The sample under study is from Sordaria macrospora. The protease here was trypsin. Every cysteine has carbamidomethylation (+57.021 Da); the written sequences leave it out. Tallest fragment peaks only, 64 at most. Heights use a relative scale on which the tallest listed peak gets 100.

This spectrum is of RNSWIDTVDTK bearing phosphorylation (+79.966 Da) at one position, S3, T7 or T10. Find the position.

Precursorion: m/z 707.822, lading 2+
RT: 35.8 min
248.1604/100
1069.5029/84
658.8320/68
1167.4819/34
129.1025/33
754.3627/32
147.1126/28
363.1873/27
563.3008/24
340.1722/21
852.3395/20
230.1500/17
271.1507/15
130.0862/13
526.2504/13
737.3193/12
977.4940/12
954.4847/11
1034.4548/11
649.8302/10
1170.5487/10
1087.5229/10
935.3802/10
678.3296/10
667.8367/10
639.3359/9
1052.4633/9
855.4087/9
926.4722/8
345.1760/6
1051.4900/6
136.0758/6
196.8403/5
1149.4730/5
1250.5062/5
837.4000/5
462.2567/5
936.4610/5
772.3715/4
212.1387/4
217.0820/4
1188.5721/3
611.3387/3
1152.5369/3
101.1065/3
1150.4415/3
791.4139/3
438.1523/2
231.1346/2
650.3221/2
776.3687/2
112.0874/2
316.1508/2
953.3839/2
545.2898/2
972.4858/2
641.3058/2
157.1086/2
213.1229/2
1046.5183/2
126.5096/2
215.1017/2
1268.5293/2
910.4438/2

Site assignment: S3 (RNS(ph)WIDTVDTK). What is seen for y5 at 563.3008, b5 at 737.3193 and b6 at 852.3395 fits S3 and does not fit T7. Supporting ion data: y2 at 248.1604, y3 at 363.1873 and b9 at 1167.4819. Fit: S3, not T10.

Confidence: 0.99
Marked peaks: 101.1065 [immonium K] | 112.0874 [immonium R-NH3] | 129.1025 [y1-H2O] | 130.0862 [y1-NH3] | 147.1126 [y1] | 215.1017 [int(VD)] | 217.0820 [int(DT)] | 230.1500 [y2-H2O] | 231.1346 [y2-NH3] | 248.1604 [y2] | 271.1507 [b2] | 316.1508 [int(DTV)] | 340.1722 [b3-H3PO4] | 345.1760 [y3-H2O] | 363.1873 [y3] | 438.1523 [b3] | 462.2567 [y4] | 526.2504 [b4-H3PO4] | 545.2898 [y5-H2O] | 563.3008 [y5] | 639.3359 [b5-H3PO4] | 658.8320 [prec-H3PO4²⁺] | 678.3296 [y6] | 737.3193 [b5] | 754.3627 [b6-H3PO4] | 791.4139 [y7] | 852.3395 [b6] | 855.4087 [b7-H3PO4] | 935.3802 [b7-H2O] | 953.3839 [b7] | 954.4847 [b8-H3PO4] | 977.4940 [y8] | 1046.5183 [y9-H3PO4] | 1052.4633 [b8] | 1069.5029 [b9-H3PO4] | 1149.4730 [b9-H2O] | 1167.4819 [b9] | 1170.5487 [b10-H3PO4] | 1268.5293 [b10]